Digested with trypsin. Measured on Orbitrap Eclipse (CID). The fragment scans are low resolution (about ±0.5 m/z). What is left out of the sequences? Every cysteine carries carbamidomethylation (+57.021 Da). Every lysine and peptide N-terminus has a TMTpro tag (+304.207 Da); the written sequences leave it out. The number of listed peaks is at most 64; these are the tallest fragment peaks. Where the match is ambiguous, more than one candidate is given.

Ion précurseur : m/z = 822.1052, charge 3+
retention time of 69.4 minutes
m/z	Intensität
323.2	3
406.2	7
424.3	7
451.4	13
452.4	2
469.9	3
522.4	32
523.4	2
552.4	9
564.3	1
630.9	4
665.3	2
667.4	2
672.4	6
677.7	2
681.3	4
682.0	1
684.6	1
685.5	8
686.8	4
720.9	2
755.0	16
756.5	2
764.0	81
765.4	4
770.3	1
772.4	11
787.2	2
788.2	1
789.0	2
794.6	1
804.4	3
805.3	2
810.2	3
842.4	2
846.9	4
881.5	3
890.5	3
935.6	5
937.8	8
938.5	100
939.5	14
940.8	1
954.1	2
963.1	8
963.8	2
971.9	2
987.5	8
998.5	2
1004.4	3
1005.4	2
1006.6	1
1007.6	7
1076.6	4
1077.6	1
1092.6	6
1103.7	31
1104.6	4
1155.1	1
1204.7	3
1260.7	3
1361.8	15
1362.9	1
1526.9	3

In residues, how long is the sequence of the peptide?
Number of residues: 18.

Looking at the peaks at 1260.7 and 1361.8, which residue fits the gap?
Delta = 101.1; match: threonine (T) (residue mass 101.0).

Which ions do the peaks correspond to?
y1 +K 451.4 | y2 +A 522.4 | y3 +Y 685.5 | y4 +S 772.4 | y5 +Y 935.6 | y7 +PA 1103.7 | y7²⁺ 552.4 | y8 +T 1204.7 | y10²⁺ +PA 686.8 | y12 +PG 1526.9 | y12²⁺ 764.0 | b6 938.5 | b8 +PG 1092.6 | b10 +PA 1260.7 | b10²⁺ 630.9 | b11 +T 1361.8 | b13²⁺ +PA 765.4 | b14²⁺ +Y 846.9 | y12-H2O²⁺ 755.0 | b11-H2O²⁺ 672.4 | b12-H2O²⁺ 720.9 | b15-H2O²⁺ 881.5 | b16-H2O²⁺ 963.1 | a1 424.3 | y1 M+1 452.4 | y2 M+1 523.4 | b6 M+1 939.5 | y7 M+1 1104.6 | b11 M+1 1362.9

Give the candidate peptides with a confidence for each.
M[+15.9949]TNTGLPGPATPAYSYAK
Confidence: 0.99

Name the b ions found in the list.
b6, b8, b10, b11, b13 and b14.

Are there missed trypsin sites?
No missed sites.

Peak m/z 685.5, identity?
The peak at m/z 685.5 is y3: the last 3 residues (YAK), charge 1+.